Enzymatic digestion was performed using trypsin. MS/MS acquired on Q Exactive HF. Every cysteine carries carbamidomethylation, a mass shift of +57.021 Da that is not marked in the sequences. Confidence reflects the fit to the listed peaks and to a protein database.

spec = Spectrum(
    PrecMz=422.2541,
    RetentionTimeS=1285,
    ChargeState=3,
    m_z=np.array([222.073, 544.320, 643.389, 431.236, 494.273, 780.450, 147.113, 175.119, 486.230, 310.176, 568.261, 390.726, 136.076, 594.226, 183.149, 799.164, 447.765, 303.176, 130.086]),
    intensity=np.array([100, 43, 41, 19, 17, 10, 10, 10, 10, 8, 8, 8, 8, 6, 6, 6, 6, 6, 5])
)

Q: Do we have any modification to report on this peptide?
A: No, nothing to report.

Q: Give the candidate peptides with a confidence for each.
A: KKDIHVLQQR
Confidence: secure, 99%
Close rivals: none

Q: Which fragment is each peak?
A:
ion	m/z
y1	175.119
y2	303.176
y3	431.236
y4	544.320
y5	643.389
y6	780.450
y6^2	390.726
internal-KDIH	494.273